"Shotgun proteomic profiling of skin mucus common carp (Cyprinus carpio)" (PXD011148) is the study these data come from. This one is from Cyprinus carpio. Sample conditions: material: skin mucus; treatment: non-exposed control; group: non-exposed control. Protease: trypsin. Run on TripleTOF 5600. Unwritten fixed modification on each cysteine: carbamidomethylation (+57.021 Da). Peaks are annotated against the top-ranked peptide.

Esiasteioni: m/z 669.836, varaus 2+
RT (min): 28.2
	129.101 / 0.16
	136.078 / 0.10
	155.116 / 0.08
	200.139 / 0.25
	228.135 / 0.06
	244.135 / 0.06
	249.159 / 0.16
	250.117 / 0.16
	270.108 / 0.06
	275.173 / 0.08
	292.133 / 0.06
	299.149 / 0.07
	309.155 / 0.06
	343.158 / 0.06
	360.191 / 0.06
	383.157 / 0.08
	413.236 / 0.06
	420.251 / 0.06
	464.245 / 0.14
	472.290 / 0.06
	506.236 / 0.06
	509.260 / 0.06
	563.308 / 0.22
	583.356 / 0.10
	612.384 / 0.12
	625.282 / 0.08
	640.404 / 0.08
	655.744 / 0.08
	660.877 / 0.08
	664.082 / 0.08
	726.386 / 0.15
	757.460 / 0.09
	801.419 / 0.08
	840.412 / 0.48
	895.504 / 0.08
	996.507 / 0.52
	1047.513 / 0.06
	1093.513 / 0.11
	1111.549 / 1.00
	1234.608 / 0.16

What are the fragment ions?
y4 at 464.245 | y5 +V at 563.308 | y6 +Y at 726.386 | y7 +N at 840.412 | y9 +GV at 996.507 | y10 +D at 1111.549 | b2 +NI at 228.135 | b3 +D at 343.158 | y3-NH3 at 360.191 | y10-H2O at 1093.513 | b4-NH3 at 383.157 | a2 at 200.139 | immonium Y at 136.078

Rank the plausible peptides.
1. NIDGVNYVSTTR 0.99

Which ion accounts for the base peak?
The identity of the m/z 1111.549 peak is y10: the last 10 residues (DGVNYVSTTR), charge 1+.

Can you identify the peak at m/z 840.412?
That peak, m/z 840.412, is y7: the last 7 residues (NYVSTTR), charge 1+.